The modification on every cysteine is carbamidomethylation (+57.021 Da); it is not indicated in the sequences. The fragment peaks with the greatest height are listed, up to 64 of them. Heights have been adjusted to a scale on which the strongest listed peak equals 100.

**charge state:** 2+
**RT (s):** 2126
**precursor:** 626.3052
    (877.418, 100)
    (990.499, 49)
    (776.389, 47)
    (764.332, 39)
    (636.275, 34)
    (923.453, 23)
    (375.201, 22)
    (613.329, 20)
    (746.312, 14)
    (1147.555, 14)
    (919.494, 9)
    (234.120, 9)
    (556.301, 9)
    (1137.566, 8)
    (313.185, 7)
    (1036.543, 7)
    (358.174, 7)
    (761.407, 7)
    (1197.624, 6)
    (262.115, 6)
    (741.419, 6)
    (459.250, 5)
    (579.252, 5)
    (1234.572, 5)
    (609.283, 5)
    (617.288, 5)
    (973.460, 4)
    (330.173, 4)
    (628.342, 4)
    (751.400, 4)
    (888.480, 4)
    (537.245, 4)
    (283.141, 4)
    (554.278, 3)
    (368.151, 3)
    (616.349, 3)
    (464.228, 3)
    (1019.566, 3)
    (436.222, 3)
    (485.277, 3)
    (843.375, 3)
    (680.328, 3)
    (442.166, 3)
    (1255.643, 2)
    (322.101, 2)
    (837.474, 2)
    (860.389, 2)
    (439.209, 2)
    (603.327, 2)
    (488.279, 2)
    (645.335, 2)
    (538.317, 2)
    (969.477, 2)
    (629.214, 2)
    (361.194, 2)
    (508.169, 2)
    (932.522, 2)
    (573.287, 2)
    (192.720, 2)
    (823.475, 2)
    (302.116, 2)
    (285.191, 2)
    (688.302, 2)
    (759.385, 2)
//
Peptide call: NFLLQGDWMK (prob. 99%)
Molecular formula: C58H86N14O15S; Theoretical neutral mass: 1250.6118 Da; Error: -12.7 ppm; Matched intensity: 55%; Measured neutral mass: 1250.596 Da; Order not shown by the fragments: W8-K10
Annotation: 464.23 [y3], 579.25 [y4], 636.28 [y5], 764.33 [y6], 877.42 [y7], 439.21 [y7(2+)], 990.50 [y8], 1137.57 [y9], 262.12 [b2], 375.20 [b3], 488.28 [b4], 616.35 [b5], 746.31 [y6-H2O], 860.39 [y7-NH3], 973.46 [y8-NH3], 358.17 [b3-NH3], 234.12 [a2]

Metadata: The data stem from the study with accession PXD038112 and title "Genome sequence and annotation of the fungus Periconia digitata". The sample material stems from Periconia digitata. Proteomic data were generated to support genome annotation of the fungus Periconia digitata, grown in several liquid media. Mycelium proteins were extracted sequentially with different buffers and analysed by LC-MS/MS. Conditions of this sample: strain: Y3 (CNCM I-4278); material: mycelium. Peptides were generated by digestion with trypsin. Mass spectrometer used: timsTOF Pro.